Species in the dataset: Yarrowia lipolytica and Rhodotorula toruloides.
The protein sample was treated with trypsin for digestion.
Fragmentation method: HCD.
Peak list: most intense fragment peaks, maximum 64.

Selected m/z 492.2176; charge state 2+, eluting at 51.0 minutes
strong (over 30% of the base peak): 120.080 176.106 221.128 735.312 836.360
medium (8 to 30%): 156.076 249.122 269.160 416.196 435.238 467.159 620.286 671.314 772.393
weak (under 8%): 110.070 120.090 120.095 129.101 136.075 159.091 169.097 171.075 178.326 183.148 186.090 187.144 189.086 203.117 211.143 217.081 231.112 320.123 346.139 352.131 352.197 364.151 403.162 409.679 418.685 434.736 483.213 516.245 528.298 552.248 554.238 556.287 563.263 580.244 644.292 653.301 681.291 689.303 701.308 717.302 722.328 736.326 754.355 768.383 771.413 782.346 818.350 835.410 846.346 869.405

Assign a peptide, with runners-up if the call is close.
FTDGFM[+15.9949]LH
Chance of being right: 99%

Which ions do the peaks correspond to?
110.070 = imm H; 120.080 = imm F; 156.076 = y1; 189.086 = internal TD-CO; 217.081 = internal TD; 221.128 = a2; 231.112 = b2-H2O; 249.122 = b2; 269.160 = y2; 320.123 = internal DGF; 346.139 = b3-H2O; 352.131 = internal GFM[+15.9949]; 352.197 = y3-CH4SO; 364.151 = b3; 403.162 = b4-H2O; 409.679 = y7-H2O++; 416.196 = y3; 418.685 = y7++; 467.159 = internal DGFM[+15.9949]; 483.213 = precursor-H2O++; 556.287 = y5-CH4SO; 563.263 = y4; 620.286 = y5; 671.314 = y6-CH4SO; 717.302 = y6-H2O; 735.312 = y6; 818.350 = y7-H2O; 836.360 = y7

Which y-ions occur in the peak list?
y1, y2, y3, y4, y5, y6 and y7.